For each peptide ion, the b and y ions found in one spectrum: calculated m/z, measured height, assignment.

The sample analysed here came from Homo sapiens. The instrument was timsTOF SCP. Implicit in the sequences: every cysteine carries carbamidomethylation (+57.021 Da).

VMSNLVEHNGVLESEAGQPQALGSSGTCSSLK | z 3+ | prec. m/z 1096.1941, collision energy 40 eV
347.229	61	y3
648.317	26	y13^2
696.843	37	y14^2
752.361	47	y7
789.383	67	y16^2
824.902	100	y17^2
947.952	67	b18^2
983.446	39	y10
1096.530	58	y11
1152.568	67	b22^2
1268.111	77	b25^2
1392.679	44	y14

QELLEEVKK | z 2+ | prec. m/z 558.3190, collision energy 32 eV
258.108	41	b2
275.208	72	y2
371.193	40	b3
374.276	42	y3
503.319	100	y4
632.361	78	y5
742.362	30	b6
745.445	57	y6
841.430	26	b7
858.529	37	y7
969.525	17	b8
987.572	48	y8

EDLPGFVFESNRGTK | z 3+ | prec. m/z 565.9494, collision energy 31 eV
461.283	53	y4
621.317	86	y11^2
662.358	67	y6
669.844	100	y12^2
791.401	55	y7
938.469	62	y8
1037.537	82	y9
1241.627	51	y11

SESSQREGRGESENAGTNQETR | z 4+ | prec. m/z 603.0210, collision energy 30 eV
276.167	77	y2
405.209	44	y3
438.712	100	y8^2
533.268	71	y4
602.271	59	b11^2
647.311	42	y5
710.308	81	b13^2
748.358	43	y6
767.330	63	b14^2
802.848	42	b15^2
804.348	48	b7
805.380	67	y7
831.359	57	b16^2
867.885	55	y16^2